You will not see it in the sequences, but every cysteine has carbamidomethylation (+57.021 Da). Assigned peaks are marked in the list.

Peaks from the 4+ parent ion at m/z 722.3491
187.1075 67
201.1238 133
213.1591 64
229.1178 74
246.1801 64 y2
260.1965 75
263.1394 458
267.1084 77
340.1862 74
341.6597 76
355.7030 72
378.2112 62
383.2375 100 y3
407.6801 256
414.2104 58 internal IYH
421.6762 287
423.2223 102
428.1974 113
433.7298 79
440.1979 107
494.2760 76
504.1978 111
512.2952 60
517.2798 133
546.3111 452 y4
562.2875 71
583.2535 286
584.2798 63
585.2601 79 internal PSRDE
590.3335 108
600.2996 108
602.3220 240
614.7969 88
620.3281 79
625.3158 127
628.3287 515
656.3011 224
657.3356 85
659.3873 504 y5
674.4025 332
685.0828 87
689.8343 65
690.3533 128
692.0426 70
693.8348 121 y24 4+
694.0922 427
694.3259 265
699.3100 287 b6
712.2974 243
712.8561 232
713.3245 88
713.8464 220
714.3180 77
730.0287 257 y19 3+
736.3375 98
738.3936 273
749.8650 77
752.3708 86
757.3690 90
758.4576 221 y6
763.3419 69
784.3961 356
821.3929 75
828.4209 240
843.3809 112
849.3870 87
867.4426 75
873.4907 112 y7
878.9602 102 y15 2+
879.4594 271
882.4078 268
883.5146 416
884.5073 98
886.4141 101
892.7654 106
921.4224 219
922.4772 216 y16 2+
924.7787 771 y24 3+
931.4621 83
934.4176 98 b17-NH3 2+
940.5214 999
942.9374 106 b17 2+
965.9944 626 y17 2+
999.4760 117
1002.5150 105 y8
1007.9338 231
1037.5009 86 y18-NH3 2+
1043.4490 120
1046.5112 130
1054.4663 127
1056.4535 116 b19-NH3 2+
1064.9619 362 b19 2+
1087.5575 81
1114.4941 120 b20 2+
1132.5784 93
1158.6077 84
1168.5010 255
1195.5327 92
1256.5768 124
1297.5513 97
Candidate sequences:
#1 [+43.0058]-APSRDEPCSSTSRPALEEDVIYHVK [secure]
Monoisotopic mass: 2885.3614 Da
Bonds covered: 12 of 24
Species: Homo sapiens
Observed mass: 2885.367 Da

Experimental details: Sample: Homo sapiens. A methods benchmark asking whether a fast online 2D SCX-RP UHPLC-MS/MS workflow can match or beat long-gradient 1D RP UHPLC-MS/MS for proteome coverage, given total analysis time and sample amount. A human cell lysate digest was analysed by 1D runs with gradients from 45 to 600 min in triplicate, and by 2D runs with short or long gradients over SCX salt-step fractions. Experimental condition: run type: fraction series; material: cell lysate tryptic digest; method: 2D SCX-RP UHPLC-MS/MS, long gradients; fraction: SCX 50 mM salt step. Enzyme used for proteolysis: trypsin. Ion dissociation was performed by HCD.